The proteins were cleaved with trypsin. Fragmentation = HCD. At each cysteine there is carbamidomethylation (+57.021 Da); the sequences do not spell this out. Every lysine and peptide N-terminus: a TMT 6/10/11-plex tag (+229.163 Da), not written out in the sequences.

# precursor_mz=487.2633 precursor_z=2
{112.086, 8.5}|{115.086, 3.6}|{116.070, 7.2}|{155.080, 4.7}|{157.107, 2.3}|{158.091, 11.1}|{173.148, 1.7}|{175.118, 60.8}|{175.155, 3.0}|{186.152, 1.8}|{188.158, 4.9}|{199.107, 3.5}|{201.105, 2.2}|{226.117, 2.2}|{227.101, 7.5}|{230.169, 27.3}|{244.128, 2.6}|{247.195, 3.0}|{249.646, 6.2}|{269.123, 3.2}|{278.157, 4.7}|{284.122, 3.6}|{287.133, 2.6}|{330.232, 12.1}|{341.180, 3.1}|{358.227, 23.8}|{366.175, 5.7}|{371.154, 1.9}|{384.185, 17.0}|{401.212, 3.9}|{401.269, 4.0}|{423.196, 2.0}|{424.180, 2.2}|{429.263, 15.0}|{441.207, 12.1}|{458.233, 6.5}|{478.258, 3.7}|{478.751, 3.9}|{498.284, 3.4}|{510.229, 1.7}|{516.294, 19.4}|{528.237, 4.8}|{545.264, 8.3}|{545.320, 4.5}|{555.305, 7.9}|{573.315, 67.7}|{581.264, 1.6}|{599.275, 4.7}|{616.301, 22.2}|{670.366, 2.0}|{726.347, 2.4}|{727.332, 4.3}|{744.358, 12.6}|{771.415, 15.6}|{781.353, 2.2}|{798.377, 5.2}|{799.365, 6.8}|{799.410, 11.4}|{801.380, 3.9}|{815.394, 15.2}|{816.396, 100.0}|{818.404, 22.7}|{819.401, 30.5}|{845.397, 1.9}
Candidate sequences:
1) QASGPER (confident)
Mods: only the fixed ones; Chemical formula: C37[13C]4H69N12[15N]O14; Precursor error: -7.3 ppm; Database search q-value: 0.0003; Order taken from the database: none
Fragment matches:
573.315 → b4
175.118 → y1
230.169 → tag ion
358.227 → b1
616.301 → y6
516.294 → b3
384.185 → y3-NH3
771.415 → a6
429.263 → b2
441.207 → y4-NH3
330.232 → a1
799.410 → b6
158.091 → y1-NH3
112.086 → imm(R-NH3)
545.264 → y5
555.305 → b4-H2O
227.101 → internal PE
458.233 → y4
528.237 → y5-NH3
155.080 → internal GP
599.275 → y6-NH3
545.320 → a4
401.269 → a2
478.751 → precursor-NH3^2
401.212 → y3
478.258 → precursor-H2O^2
284.122 → internal GPE
199.107 → internal PE-CO
498.284 → b3-H2O
287.133 → y2-NH3
157.107 → y1-H2O
670.366 → b5
371.154 → internal SGPE